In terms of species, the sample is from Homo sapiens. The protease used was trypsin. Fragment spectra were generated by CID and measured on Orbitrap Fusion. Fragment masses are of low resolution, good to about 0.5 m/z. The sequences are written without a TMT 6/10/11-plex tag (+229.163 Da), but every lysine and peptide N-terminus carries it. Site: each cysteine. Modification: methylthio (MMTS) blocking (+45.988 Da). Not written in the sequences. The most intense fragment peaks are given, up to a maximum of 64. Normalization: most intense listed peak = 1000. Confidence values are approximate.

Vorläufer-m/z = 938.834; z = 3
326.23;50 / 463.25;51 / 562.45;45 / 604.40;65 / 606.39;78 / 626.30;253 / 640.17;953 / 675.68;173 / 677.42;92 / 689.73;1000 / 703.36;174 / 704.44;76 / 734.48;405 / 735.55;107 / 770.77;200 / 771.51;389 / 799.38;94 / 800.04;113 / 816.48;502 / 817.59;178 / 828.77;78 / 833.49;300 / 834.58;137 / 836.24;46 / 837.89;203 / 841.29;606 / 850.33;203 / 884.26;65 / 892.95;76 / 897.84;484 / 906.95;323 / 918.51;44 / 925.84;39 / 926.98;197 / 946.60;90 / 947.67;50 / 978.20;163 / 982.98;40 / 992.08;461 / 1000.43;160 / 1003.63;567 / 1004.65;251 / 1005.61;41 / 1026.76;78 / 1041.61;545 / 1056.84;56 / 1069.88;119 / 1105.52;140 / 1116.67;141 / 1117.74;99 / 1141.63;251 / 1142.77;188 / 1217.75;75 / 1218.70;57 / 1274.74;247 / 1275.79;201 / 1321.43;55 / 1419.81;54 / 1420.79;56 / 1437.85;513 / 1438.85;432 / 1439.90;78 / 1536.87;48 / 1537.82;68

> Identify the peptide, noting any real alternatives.
GCPAVLPIDHVYGTLGIVGATTTQR - near certain, 99%

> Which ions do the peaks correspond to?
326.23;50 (?) / 463.25;51 (?) / 562.45;45 (?) / 604.40;65 (b4+) / 606.39;78 (y5+) / 626.30;253 (?) / 640.17;953 (b10++) / 675.68;173 (?) / 677.42;92 (y6+) / 689.73;1000 (b11++) / 703.36;174 (b5+) / 704.44;76 (b5+ isotope) / 734.48;405 (y7+) / 735.55;107 (y7+ isotope) / 770.77;200 (b12++) / 771.51;389 (?) / 799.38;94 (b13++) / 800.04;113 (?) / 816.48;502 (b6+) / 817.59;178 (b6+ isotope) / 828.77;78 (?) / 833.49;300 (y8+) / 834.58;137 (y8+ isotope) / 836.24;46 (?) / 837.89;203 (?) / 841.29;606 (?) / 850.33;203 (b14++) / 884.26;65 (?) / 892.95;76 (?) / 897.84;484 (?) / 906.95;323 (b15++) / 918.51;44 (?) / 925.84;39 (?) / 926.98;197 (?) / 946.60;90 (y9+) / 947.67;50 (y9+ isotope) / 978.20;163 (?) / 982.98;40 (?) / 992.08;461 (?) / 1000.43;160 (y19++) / 1003.63;567 (y10+) / 1004.65;251 (y10+ isotope) / 1005.61;41 (?) / 1026.76;78 (b8+) / 1041.61;545 (?) / 1056.84;56 (y20++) / 1069.88;119 (b19++) / 1105.52;140 (b20++) / 1116.67;141 (y11+) / 1117.74;99 (y11+ isotope) / 1141.63;251 (b9+ or y22++) / 1142.77;188 (?) / 1217.75;75 (y12+) / 1218.70;57 (y12+ isotope) / 1274.74;247 (y13+) / 1275.79;201 (y13+ isotope) / 1321.43;55 (?) / 1419.81;54 (y14-H2O+) / 1420.79;56 (y14-NH3+) / 1437.85;513 (y14+) / 1438.85;432 (y14+ isotope) / 1439.90;78 (?) / 1536.87;48 (y15+) / 1537.82;68 (?)

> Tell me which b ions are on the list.
b4, b5, b6, b8, b10, b11, b12, b13, b14, b15, b19 and b20.